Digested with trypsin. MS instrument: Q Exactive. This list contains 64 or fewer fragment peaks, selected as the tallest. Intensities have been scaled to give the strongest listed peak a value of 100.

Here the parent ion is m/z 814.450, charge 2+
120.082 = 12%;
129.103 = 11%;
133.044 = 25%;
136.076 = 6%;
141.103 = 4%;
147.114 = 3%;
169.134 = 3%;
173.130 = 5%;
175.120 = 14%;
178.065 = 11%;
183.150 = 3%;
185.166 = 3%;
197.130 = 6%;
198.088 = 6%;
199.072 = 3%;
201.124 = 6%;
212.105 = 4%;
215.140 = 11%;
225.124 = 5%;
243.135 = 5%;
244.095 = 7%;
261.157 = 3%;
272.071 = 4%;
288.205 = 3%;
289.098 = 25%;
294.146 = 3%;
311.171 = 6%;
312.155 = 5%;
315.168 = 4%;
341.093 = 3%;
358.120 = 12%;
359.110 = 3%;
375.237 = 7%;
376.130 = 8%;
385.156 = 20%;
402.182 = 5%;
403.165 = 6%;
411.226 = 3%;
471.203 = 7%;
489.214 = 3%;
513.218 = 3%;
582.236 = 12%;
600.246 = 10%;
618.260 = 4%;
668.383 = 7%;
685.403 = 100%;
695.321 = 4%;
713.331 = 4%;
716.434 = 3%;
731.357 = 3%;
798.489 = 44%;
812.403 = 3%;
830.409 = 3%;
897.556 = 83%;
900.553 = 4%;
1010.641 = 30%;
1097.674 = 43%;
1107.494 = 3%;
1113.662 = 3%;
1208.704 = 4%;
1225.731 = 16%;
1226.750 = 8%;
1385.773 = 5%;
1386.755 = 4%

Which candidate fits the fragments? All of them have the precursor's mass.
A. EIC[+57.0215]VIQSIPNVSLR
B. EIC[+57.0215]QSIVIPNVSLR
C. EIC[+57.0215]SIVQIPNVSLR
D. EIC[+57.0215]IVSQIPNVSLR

Which one? B, EIC[+57.0215]QSIVIPNVSLR.

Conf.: very high, 99%
Fragment matches: 133.044 is imm. C(cam) | 173.130 is int(SI-28) | 175.120 is y1 | 201.124 is int(SI) | 212.105 is int(PN) | 215.140 is a2 | 225.124 is b2-18 | 243.135 is b2 | 288.205 is y2 | 289.098 is int(C[+57.0215]Q) | 311.171 is int(PNV) | 358.120 is int(C[+57.0215]QS-18) | 375.237 is y3 | 376.130 is int(C[+57.0215]QS) | 385.156 is b3-18 | 402.182 is int(IC[+57.0215]Q) | 403.165 is b3 | 489.214 is int(IC[+57.0215]QS) | 513.218 is b4-18 | 600.246 is b5-18 | 618.260 is b5 | 668.383 is y6-17 | 685.403 is y6 | 713.331 is b6-18 | 798.489 is y7 | 812.403 is b7-18 | 830.409 is b7 | 897.556 is y8 | 1010.641 is y9 | 1097.674 is y10 | 1208.704 is y11-17 | 1225.731 is y11 | 1385.773 is y12